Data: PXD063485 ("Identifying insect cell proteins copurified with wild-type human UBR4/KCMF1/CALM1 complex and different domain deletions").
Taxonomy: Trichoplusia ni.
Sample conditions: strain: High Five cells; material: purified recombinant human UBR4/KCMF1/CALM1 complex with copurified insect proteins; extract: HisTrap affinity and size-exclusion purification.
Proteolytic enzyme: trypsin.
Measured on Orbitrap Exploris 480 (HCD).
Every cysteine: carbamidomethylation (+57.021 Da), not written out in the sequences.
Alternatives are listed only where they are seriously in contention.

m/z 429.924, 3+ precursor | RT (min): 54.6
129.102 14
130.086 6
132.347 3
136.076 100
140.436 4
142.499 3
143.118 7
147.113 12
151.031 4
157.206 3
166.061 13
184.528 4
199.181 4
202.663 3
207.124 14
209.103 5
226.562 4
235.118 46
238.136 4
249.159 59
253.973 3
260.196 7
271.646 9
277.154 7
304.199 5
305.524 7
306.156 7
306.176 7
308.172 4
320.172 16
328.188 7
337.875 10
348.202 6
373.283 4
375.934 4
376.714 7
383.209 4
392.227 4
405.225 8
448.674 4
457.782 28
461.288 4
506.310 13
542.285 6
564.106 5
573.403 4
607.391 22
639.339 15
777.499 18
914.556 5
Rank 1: YLPHAVPHIIK (99%)
Mods: none
Chemical formula: C63H98N16O13
Calculated mass: 1286.7499 Da
Matched intensity: 76%
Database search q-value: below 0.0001
Protein's organism: Trichoplusia ni
Precursor neutral mass: 1286.750 Da
Peak annotations:
129.102 14 y1-H2O
130.086 6 y1-NH3
132.347 3 unassigned
136.076 100 imm. Y
140.436 4 unassigned
142.499 3 unassigned
143.118 7 unassigned
147.113 12 y1
151.031 4 unassigned
157.206 3 unassigned
166.061 13 unassigned
184.528 4 unassigned
199.181 4 unassigned
202.663 3 unassigned
207.124 14 PH-CO internal
209.103 5 HA internal
226.562 4 unassigned
235.118 46 PH internal
238.136 4 unassigned
249.159 59 a2
253.973 3 unassigned
260.196 7 y2
271.646 9 unassigned
277.154 7 b2
304.199 5 y5++
305.524 7 y8+++
306.156 7 PHA internal
306.176 7 unassigned
308.172 4 HAV internal
320.172 16 unassigned
328.188 7 unassigned
337.875 10 y9+++
348.202 6 LPH internal
373.283 4 y3
375.934 4 unassigned
376.714 7 unassigned
383.209 4 unassigned
392.227 4 unassigned
405.225 8 PHAV internal
448.674 4 unassigned
457.782 28 y8++
461.288 4 PHII internal
506.310 13 y9++
542.285 6 unassigned
564.106 5 unassigned
573.403 4 unassigned
607.391 22 y5
639.339 15 PHAVPH internal
777.499 18 y7
914.556 5 y8